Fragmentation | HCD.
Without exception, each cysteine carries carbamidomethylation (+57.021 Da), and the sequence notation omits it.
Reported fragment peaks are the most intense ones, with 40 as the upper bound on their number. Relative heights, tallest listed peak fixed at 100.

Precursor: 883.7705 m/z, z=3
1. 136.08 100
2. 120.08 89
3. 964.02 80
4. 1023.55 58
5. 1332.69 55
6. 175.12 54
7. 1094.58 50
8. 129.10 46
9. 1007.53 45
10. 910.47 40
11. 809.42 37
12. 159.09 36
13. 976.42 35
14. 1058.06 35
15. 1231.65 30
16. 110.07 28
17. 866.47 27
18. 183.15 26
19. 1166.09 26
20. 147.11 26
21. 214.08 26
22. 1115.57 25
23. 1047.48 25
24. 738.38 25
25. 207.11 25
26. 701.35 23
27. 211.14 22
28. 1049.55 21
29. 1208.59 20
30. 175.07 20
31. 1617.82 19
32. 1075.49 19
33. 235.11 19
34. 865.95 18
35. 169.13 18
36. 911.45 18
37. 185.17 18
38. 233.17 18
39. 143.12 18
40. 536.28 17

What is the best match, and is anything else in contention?
SSGSTDTSPVIDAVTHALTATTPYTR
Chance of being right: 99%

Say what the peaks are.
110.07 = imm H | 136.08 = imm Y | 175.07 = b2 | 175.12 = y1 | 214.08 = b3-H2O | 536.28 = y4 | 738.38 = y6 | 809.42 = y7 | 865.95 = y16++ | 910.47 = y8 | 964.02 = y18++ | 1007.53 = y19++ | 1023.55 = y9 | 1049.55 = y20-NH3++ | 1058.06 = y20++ | 1094.58 = y10 | 1115.57 = y21++ | 1166.09 = y22++ | 1231.65 = y11 | 1332.69 = y12 | 1617.82 = y15

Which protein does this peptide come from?
D-beta-hydroxybutyrate dehydrogenase, mitochondrial (BDH1, Q02338), residues 289 to 314.